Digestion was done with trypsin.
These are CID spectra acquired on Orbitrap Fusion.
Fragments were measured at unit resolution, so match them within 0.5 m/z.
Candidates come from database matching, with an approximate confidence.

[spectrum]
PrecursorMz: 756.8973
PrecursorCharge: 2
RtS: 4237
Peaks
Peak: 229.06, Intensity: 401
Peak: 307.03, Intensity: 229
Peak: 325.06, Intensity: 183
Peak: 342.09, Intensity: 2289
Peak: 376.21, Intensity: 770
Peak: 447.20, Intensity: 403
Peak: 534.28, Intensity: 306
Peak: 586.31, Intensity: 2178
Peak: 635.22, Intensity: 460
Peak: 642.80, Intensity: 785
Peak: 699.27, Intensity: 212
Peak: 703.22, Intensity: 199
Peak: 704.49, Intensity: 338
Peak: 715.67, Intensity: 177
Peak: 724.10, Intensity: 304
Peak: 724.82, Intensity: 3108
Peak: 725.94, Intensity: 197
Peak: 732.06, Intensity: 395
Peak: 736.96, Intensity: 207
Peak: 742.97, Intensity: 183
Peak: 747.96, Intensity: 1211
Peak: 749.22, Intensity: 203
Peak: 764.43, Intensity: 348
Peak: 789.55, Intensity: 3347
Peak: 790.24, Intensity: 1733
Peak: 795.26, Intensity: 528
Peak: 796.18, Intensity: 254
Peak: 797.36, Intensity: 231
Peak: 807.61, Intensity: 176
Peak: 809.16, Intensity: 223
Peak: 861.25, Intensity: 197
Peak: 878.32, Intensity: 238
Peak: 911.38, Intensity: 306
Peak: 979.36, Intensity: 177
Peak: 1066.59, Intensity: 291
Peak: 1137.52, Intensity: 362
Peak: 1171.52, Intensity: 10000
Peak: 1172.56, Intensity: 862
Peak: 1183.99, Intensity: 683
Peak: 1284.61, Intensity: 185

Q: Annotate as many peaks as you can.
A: 1171.52: y8 | 342.09: b3 | 586.31: y8^2+ | 747.96: precursor-H2O^2+ | 1172.56: y8 13C | 642.80: y9^2+ | 376.21: y1 | 635.22: y4 | 447.20: y2 | 229.06: b2 | 1137.52: b10 | 764.43: y5 | 911.38: y6 | 534.28: y3 | 1066.59: b9 | 878.32: b7 | 749.22: b6 | 1284.61: y9 | 325.06: b3-NH3 | 979.36: b8

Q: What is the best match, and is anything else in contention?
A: NNIPYFETSAK(+229.16)
Confidence: confident